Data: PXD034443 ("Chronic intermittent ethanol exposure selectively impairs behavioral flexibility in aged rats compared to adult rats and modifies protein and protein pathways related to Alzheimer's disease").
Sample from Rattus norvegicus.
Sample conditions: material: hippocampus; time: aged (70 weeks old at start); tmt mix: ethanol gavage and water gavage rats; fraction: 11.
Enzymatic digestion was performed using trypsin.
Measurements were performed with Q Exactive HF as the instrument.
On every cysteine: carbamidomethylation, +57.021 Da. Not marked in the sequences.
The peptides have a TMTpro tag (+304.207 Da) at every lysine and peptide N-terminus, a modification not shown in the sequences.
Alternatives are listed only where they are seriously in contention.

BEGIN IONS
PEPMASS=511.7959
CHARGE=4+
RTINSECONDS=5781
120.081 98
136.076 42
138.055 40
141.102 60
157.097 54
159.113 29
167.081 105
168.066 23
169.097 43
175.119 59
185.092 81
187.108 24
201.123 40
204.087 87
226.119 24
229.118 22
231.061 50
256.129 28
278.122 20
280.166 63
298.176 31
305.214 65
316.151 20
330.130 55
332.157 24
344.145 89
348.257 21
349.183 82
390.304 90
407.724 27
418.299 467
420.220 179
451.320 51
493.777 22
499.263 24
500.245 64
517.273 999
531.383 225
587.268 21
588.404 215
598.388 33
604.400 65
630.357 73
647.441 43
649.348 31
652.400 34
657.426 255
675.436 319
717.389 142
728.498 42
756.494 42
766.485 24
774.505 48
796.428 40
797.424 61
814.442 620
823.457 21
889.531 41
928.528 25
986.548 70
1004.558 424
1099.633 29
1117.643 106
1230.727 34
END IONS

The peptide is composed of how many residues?
It contains 17 residues.

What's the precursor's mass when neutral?
Computed: 2043.154 Da. Method: (m/z − 1.00728) × 4.

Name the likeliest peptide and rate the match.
{"LIGSVDDLLPSLPASSR": "99%"}

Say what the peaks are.
517.273 [y5], 814.442 [y8], 418.299 [b1], 1004.558 [b7], 675.436 [b4], 657.426 [b4-H2O], 531.383 [b2], 588.404 [b3], 420.220 [y4], 717.389 [y7], 1117.643 [b8], 167.081 [int(PS-H2O)], 390.304 [a1], 344.145 [int(DDL)], 349.183 [y3], 185.092 [int(PS)], 630.357 [y6], 986.548 [b7-H2O], 305.214 [tag ion], 500.245 [y5-NH3], 280.166 [int(LPS-H2O)], 141.102 [int(PA-CO)], 175.119 [y1], 330.130 [int(VDD)], 157.097 [int(PS-CO)], 231.061 [int(DD)], 774.505 [b5], 169.097 [int(PA)], 647.441 [a4], 756.494 [b5-H2O], 889.531 [b6], 201.123 [int(SL)], 796.428 [y8-H2O], 1230.727 [b9], 298.176 [int(LPS)], 159.113 [int(SV-CO)], 1099.633 [b8-H2O], 256.129 [int(PAS)], 407.724 [y8(2+)], 187.108 [int(SV)], 499.263 [y5-H2O], 332.157 [y3-NH3], 229.118 [int(DL)]

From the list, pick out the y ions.
y1, y3, y4, y5, y6, y7 and y8.

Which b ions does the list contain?
b1, b2, b3, b4, b5, b6, b7, b8 and b9.